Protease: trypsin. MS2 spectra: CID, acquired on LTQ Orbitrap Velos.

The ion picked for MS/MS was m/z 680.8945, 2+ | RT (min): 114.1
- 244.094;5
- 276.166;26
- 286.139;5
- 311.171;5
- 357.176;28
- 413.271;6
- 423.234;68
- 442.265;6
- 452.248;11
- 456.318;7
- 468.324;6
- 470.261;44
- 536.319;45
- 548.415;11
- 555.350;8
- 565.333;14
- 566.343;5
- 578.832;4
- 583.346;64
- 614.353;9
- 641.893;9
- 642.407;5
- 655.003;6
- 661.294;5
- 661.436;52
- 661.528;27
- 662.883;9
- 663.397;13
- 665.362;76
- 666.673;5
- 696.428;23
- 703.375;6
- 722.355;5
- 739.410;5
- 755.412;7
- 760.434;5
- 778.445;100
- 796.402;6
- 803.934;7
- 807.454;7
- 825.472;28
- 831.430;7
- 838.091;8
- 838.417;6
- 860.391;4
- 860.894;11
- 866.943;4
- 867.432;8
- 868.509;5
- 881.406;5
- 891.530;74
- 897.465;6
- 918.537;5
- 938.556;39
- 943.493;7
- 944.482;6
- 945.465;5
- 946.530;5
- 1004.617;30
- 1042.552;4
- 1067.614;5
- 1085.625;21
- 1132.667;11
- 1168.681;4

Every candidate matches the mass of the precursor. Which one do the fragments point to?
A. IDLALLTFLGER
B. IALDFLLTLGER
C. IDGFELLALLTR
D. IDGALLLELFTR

D, sequence IDGALLLELFTR. How many b and y ions does each candidate match? 1 for A, 0 for B, 4 for C and 16 for D.

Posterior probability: 99%
Annotation: internal-DGA (244.094), y2 (276.166), b3 (286.139), b4 (357.176), y3 (423.234), a5 (442.265), b5-H2O (452.248), b5 (470.261), y4 (536.319), a6 (555.350), b6-H2O (565.333), b6 (583.346), y5 (665.362), b7 (696.428), y6-H2O (760.434), y6 (778.445), b8-H2O (807.454), b8 (825.472), y7 (891.530), b9 (938.556), y8 (1004.617), b10-H2O (1067.614), b10 (1085.625), y10 (1132.667)